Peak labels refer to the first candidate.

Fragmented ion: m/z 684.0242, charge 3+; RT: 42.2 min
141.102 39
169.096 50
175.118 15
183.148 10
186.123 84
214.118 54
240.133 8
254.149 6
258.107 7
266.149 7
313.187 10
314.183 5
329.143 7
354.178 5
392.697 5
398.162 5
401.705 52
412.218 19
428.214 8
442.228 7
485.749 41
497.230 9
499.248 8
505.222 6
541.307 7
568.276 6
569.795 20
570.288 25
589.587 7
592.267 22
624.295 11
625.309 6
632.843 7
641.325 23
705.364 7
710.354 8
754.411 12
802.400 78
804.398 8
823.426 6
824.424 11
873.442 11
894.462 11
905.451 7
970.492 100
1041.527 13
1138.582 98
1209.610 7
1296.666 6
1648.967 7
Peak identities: 141.102 = int. AP-CO; 169.096 = int. AP; 175.118 = y1; 186.123 = a2; 214.118 = b2; 240.133 = int. APA; 258.107 = int. DAA; 266.149 = int. PAP; 313.187 = b3; 329.143 = int. DAAA; 392.697 = y7-H2O++; 401.705 = y7++; 428.214 = b4; 485.749 = y9++; 499.248 = b5; 569.795 = y11++; 570.288 = b6; 592.267 = y5; 624.295 = b7-NH3; 641.325 = b7; 754.411 = b8; 802.400 = y7; 823.426 = b9-H2O; 824.424 = b9-NH3; 873.442 = y8; 894.462 = b10-H2O; 970.492 = y9; 1041.527 = y10; 1138.582 = y11; 1209.610 = y12; 1296.666 = y13
Ranked matches:
- NVVDAAALSAPAPAPLSQSDR	near certain
Precursor error: +0.8 ppm | Cleavages seen: 15 of 20 | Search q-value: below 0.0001 | Source protein: Flocculation protein FLO11 (tsct-2, A0A7R9SUI8)

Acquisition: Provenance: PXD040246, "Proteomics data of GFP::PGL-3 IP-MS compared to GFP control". Sample: Caenorhabditis elegans. Sample conditions: material: embryos; treatment: heat stress (26 °C); extract: GFP-Trap immunoprecipitation. Peptides were generated by digestion with trypsin. The measurements used Orbitrap Exploris 480 as the mass spectrometer and HCD for fragmentation.